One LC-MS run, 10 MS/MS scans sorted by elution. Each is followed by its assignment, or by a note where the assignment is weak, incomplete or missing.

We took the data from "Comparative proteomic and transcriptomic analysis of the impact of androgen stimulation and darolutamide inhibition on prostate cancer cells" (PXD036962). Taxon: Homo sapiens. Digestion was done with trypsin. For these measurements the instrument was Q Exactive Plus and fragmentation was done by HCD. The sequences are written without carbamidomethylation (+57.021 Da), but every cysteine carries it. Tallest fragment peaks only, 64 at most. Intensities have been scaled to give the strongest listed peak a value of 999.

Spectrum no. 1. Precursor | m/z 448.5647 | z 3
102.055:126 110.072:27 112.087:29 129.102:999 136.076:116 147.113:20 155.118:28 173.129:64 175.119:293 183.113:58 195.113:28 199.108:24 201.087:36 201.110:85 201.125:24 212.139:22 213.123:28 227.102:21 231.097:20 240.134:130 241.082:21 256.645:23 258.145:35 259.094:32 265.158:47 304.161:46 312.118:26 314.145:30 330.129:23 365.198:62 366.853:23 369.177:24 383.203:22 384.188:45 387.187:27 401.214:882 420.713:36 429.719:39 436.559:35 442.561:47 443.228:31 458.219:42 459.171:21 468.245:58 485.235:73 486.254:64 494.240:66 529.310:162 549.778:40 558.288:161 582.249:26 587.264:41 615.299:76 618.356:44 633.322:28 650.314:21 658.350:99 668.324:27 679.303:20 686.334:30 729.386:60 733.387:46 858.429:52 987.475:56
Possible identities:
1) (+27.99)-TVKEEAEKPER, 90%
Fragment assignments:
a1 102.055
immonium R-NH3 112.087
y1 175.119
internal PE-CO 199.108
internal EA 201.087
y3++ 201.110
a2 201.125
internal PE 227.102
internal EE-CO 231.097
internal KE-H2O 240.134
internal EE-H2O 241.082
y4-NH3++ 256.645
internal KE 258.145
internal EE 259.094
y4++ 265.158
y2 304.161
internal EEA-H2O 312.118
internal EEA 330.129
y6++ 365.198
internal KEE-H2O 369.177
y3-H2O 383.203
y3-NH3 384.188
internal KEE 387.187
y3 401.214
y7-H2O++ 420.713
y7++ 429.719
p-H2O+++ 442.561
internal EEAE 459.171
b4-H2O 468.245
y8-H2O++ 485.235
b4 486.254
y8++ 494.240
y4 529.310
y9-NH3++ 549.778
y9++ 558.288
b5 615.299
y5 658.350
b6-H2O 668.324
b6 686.334
y6 729.386
y7 858.429
y8 987.475

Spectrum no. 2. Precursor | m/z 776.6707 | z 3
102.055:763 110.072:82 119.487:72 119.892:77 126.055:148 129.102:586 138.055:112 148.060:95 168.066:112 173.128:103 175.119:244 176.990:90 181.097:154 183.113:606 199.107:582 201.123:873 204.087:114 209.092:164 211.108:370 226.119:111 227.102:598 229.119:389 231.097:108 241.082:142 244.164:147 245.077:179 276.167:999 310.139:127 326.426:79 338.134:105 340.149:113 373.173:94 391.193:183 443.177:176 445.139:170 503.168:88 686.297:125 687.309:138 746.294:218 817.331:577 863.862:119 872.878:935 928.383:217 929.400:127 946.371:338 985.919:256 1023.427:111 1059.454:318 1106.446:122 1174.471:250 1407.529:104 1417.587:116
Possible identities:
1) EVEPEPTEDKDLEAD(-18.01)EEDTR, 60%
2) EVEPEPTEDKDLEADE(-18.01)EDTR, 15%
3) EVEPEPTEDKDLEADEE(-18.01)DTR, 15%
Positional isomers that this scan does not fully resolve.
Fragment assignments for the leading candidate:
a1 102.055
y1 175.119
internal PT-H2O 181.097
internal PT 199.107
a2 201.123
internal EP-H2O 209.092
b2-H2O 211.108
internal EP 227.102
b2 229.119
internal TE 231.097
internal ED 245.077
y2 276.167
b3-H2O 340.149
internal EDK 373.173
y3 391.193
internal PTED 443.177
internal PTEDKD 686.297
y6 746.294
y7 817.331
y15-H2O++ 863.862
y15++ 872.878
y16-H2O++ 928.383
y8 946.371
y17++ 985.919
y9 1059.454
y10 1174.471
y12 1417.587

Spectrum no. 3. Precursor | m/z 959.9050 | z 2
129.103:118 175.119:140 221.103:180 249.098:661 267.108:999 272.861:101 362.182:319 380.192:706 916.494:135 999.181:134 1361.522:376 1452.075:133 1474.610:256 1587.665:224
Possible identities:
1) EHLLDDEEEDEEIM(+15.99)R selected as M+1, 60%
Fragment assignments:
y1 175.119
b2-H2O 249.098
b2 267.108
b3-H2O 362.182
b3 380.192
y12-CH4SO 1474.610

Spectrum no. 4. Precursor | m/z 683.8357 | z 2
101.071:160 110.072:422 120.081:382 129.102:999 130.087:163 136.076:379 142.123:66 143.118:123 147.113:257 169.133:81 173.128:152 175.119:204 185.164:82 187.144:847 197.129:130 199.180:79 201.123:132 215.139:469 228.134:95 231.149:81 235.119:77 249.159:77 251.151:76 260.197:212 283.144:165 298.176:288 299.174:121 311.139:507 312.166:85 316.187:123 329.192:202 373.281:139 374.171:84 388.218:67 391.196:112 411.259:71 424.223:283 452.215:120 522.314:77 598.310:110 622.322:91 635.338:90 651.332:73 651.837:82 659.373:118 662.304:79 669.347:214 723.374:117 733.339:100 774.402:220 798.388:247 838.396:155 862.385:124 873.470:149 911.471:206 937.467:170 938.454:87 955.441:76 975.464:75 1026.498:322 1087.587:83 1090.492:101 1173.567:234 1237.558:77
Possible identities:
1) KFDIEAWM(+15.99)PGR selected as M+1, 85%
Fragment assignments:
immonium F 120.081
y1 175.119
y3-NH3 312.166
y3 329.192
b3-NH3 374.171
b3 391.196
y5-CH4SO 598.310
p-CH4SO++ 651.332
p-CH4SO++ 13C 651.837
y5 662.304
y6-CH4SO 669.347
y6 733.339
y7-CH4SO 798.388
y7 862.385
y8-CH4SO 911.471
y8 975.464
y9-CH4SO 1026.498
y9 1090.492
y10-CH4SO 1173.567
y10 1237.558

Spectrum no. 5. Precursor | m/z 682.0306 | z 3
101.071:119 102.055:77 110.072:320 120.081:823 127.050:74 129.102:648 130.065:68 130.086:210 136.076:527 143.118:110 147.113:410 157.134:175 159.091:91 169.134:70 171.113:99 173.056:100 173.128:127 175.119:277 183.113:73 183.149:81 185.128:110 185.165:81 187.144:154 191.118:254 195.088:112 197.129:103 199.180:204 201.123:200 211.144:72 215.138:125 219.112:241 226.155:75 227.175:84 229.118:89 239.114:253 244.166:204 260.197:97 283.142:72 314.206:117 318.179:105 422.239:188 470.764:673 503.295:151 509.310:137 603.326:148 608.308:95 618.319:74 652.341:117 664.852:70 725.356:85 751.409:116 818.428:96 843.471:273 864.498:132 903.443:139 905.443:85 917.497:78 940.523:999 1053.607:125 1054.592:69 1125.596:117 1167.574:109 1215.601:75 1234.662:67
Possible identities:
1) GN(+0.98)GTSM(+15.99)ISLIIPPKDQISR, 90%
Fragment assignments:
immonium Q 101.071
b2 173.056
y1 175.119
internal ISL 314.206
y7++ 422.239
y8++ 470.764
y4 503.295
y5 618.319
y7 843.471
y8 940.523
y9 1053.607

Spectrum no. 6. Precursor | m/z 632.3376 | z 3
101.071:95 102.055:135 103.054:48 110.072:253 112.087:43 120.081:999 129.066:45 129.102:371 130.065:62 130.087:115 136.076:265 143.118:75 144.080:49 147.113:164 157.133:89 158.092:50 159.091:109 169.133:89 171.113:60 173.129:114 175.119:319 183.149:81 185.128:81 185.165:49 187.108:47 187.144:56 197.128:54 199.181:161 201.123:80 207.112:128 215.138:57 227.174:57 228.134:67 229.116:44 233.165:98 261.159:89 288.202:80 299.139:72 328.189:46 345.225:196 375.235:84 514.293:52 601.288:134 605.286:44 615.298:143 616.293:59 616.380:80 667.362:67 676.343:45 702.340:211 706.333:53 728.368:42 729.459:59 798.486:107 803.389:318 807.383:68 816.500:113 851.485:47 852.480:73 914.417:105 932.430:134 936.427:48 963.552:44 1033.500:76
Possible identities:
1) KLFIGGLSFETTD(-18.01)ESLR, 70%
2) KLFIGGLSFETTDE(-18.01)SLR, 15%
Positional isomers that this scan does not fully resolve.
Fragment assignments for the leading candidate:
immonium E 102.055
immonium R-NH3 112.087
immonium F 120.081
y1-NH3 158.092
y1 175.119
internal IGG 228.134
y2 288.202
y3 375.235
y5 601.288
b6 616.380
y6 702.340
b7 729.459
b8-H2O 798.486
y7 803.389
b8 816.500
y8-H2O 914.417
y8 932.430
b9 963.552

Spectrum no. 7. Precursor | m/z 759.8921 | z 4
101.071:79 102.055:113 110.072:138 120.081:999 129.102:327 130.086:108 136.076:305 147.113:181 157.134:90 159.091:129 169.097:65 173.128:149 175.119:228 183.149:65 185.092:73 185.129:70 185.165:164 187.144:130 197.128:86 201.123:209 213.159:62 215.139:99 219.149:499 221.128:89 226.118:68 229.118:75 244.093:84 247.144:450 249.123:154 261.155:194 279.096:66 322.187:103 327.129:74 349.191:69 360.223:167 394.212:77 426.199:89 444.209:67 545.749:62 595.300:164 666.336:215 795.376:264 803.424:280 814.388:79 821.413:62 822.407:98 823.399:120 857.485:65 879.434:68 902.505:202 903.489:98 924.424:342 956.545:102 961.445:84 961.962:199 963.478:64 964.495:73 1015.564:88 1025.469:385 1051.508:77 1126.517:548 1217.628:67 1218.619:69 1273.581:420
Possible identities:
1) KTHLYTLVM(+15.99)NPDDTFEVLVDQTVVNK selected as M+1, 90%
Fragment assignments:
immonium Q 101.071
immonium E 102.055
immonium H 110.072
immonium F 120.081
y1-H2O 129.102
y1-NH3 130.086
immonium Y 136.076
y1 147.113
y2 261.155
b5++ 322.187
internal NPD 327.129
y3 360.223
internal VDQT 444.209
y7 803.424
b14-H2O++ 814.388
b14++ 823.399
b7 857.485
y8 902.505
b8 956.545
b16++ 961.445
y9 1015.564
b10 1217.628

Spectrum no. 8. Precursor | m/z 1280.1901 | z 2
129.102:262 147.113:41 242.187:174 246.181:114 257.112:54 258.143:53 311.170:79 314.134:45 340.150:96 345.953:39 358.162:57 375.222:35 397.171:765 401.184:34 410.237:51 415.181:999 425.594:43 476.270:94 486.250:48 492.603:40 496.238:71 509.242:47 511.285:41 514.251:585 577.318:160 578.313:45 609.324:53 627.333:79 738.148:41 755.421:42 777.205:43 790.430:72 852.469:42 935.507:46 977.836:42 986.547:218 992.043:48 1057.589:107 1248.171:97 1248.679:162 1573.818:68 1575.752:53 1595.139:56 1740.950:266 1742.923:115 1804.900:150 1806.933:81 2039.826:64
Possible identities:
1) (+27.99)-VETGVLKPGM(+15.99)VVTFAPVNVTTEVK, 90%
Fragment assignments:
y1-H2O 129.102
y1 147.113
internal LK 242.187
y2 246.181
b2 257.112
internal TGV 258.143
internal PVN 311.170
b3-H2O 340.150
b3 358.162
y3 375.222
b4-H2O 397.171
internal PGM(+15.99)V 401.184
internal PVNV 410.237
b4 415.181
y4 476.270
b5-H2O 496.238
internal PVNVT 511.285
b5 514.251
y5 577.318
b6-H2O 609.324
b6 627.333
b7 755.421
y7 790.430
b8 852.469
y9 986.547
b19++ 992.043
y10 1057.589
b15 1573.818
y17-CH4SO 1740.950

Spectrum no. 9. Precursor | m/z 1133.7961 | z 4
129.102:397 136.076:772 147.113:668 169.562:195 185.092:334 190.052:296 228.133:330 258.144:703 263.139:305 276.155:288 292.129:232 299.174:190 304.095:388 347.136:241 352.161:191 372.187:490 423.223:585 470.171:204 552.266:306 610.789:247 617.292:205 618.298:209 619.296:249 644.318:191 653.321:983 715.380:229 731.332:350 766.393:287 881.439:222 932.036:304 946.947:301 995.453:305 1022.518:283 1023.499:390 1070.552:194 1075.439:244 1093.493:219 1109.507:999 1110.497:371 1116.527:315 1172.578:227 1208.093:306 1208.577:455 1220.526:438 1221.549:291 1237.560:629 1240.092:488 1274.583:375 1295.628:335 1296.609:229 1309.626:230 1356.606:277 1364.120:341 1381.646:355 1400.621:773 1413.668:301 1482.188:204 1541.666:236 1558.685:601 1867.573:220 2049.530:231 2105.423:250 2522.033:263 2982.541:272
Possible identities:
1) SGINPFDSQEAKPYKN(+0.98)DPEILAMTNLVSAYQNNDITEFEK, 50%
2) SGINPFDSQEAKPYKNDPEILAMTNLVSAYQNNDITEFEK selected as M+1, 30%
3) SGINPFDSQ(+0.98)EAKPYKNDPEILAMTNLVSAYQNNDITEFEK, 5%
Fragment assignments for the leading candidate:
y1-H2O 129.102
immonium Y 136.076
y1 147.113
internal IN 228.133
b3 258.144
y2 276.155
internal YQ 292.129
internal MTN 347.136
b4 372.187
y3 423.223
y4 552.266
y10++ 619.296
y5 653.321
b7 731.332
y6 766.393
y7 881.439
b17++ 946.947
y8 995.453
y9 1109.507
b20++ 1116.527
b22++ 1208.577
y10-NH3 1220.526
y10 1237.560
b12 1274.583
b25++ 1381.646
y11 1400.621
y13-NH3 1541.666
y13 1558.685

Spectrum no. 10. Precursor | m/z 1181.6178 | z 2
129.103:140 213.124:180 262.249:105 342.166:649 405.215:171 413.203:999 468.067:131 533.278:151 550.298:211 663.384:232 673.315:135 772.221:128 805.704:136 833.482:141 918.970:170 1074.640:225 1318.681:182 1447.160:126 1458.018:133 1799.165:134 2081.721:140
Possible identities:
1) (+27.99)-AIEALKEFNEDGALAVLQQFK, 90%
Fragment assignments:
y1-H2O 129.103
b2 213.124
b3 342.166
y3-NH3 405.215
b4 413.203
y4-NH3 533.278
y4 550.298
y5 663.384
b12++ 673.315
y7 833.482
y16++ 918.970
y10 1074.640
y12 1318.681